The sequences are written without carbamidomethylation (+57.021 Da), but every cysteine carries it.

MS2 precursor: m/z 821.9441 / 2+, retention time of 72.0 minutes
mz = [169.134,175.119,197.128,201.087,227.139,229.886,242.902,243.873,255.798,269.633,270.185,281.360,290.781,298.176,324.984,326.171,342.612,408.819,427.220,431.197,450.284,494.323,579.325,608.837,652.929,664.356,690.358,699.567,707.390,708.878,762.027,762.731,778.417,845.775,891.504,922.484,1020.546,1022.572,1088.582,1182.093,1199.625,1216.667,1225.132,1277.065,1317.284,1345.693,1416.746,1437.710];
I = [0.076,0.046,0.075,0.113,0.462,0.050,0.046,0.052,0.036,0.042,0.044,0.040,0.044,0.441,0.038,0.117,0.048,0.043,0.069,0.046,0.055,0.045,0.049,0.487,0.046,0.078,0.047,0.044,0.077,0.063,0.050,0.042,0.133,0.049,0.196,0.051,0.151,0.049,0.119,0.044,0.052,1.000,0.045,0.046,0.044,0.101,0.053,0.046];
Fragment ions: internal PV-CO 169.134, internal PV 197.128, internal AE 201.087, b2 227.139, b3 298.176, internal EPV 326.171, b4 427.220, y3 450.284, y4 579.325, y10^2+ 608.837, y11-H2O^2+ 664.356, y5-NH3 690.358, y12^2+ 708.878, y6 778.417, y7 891.504, y8 1020.546, y10 1216.667, y12 1416.746
Peptide candidates:
* (+27.99)-VVAEPVELAQEFRK (85%)
Explained intensity: 71% | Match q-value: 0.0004 | Protein match: NADH dehydrogenase [ubiquinone] iron-sulfur protein 3, mitochondrial (Ndufs3, Q9DCT2) | Protein's organism: Mus musculus | Neutral mass: 1641.874 Da | Order not shown by the fragments: V1-V2, P5-V6, A9-Q10, F12-K14

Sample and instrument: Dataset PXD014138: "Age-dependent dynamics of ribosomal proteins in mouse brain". Sample: Mus musculus. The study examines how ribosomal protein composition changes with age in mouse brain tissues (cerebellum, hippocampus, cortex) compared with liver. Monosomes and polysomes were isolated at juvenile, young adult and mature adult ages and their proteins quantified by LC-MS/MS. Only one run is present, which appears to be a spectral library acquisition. Sample conditions: strain: CD-1 IGS. The proteins had been digested by trypsin. The measurements were made on Orbitrap Fusion.